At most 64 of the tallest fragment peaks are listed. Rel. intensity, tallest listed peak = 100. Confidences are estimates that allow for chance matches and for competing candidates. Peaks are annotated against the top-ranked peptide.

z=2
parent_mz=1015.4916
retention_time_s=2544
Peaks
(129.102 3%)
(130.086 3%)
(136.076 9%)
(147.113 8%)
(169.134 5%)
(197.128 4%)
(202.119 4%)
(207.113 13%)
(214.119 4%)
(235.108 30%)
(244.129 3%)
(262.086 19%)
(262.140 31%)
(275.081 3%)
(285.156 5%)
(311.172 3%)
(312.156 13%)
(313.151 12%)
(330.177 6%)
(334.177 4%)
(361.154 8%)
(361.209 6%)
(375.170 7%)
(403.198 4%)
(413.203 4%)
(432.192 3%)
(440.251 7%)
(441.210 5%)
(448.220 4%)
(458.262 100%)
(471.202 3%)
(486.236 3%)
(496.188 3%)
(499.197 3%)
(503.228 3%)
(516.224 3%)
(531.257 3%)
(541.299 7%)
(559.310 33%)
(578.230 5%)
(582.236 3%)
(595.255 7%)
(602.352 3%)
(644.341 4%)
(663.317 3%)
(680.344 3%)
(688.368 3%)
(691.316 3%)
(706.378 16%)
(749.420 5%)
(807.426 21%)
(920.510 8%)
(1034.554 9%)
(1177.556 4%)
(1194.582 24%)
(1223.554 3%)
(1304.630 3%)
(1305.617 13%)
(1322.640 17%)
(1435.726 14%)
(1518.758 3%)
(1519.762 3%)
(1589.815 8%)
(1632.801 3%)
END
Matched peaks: 147.113 is y1 +K, 262.140 is y2 +D, 361.209 is y3 +V, 458.262 is y4 +P, 559.310 is y5 +T, 706.378 is y6 +F, 807.426 is y7 +T, 920.510 is y8 +L, 1034.554 is y9 +N, 1194.582 is y10 +C(cam), 1322.640 is y11 +Q, 1435.726 is y12 +L, 235.108 is b2 +YA, 334.177 is b3 +V, 448.220 is b4 +N, 595.255 is b5 +M(ox), 1223.554 is b10, 129.102 is y1-H2O, 130.086 is y1-NH3, 244.129 is y2-H2O, 440.251 is y4-H2O, 541.299 is y5-H2O, 688.368 is y6-H2O, 1177.556 is y10-NH3, 1304.630 is y11-H2O, 1305.617 is y11-NH3, 1518.758 is y13-CH4SO, 1632.801 is y14-CH4SO, 531.257 is b5-CH4SO, 578.230 is b5-NH3, 644.341 is b6-CH4SO, 691.316 is b6-NH3, 207.113 is a2, 169.134 is PV-CO internal, 197.128 is PV internal, 214.119 is VN internal, 262.086 is NM(ox) internal, 275.081 is C(cam)N internal, 285.156 is AVN internal, 312.156 is PVD internal, 361.154 is VNM(ox) internal, 375.170 is NM(ox)L internal, 413.203 is TPVD internal, 432.192 is AVNM(ox) internal, 503.228 is NM(ox)LQ internal, 516.224 is LQC(cam)N internal, 136.076 is Imm-Y, 1519.762 is y13-CH4SO 13C
Assignment: YAVNM(ox)LQC(cam)NLTFTPVDK 0.99
Chemical formula: C89H140N22O28S2
Calculated monoisotopic mass: 2028.9649 Da
Precursor mass error: +1.9 ppm
Share of listed intensity explained: 88%
Backbone bonds with an ion: 15 of 16
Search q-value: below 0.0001
Neutral mass: 2028.969 Da
Order taken from the database: Y1-A2

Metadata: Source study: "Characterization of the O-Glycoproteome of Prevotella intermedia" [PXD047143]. Origin (species): Prevotella intermedia ATCC 25611 = DSM 20706. Sample conditions: strain: ATCC 25611. The proteins underwent trypsin digestion. Instrument | Orbitrap Fusion Lumos.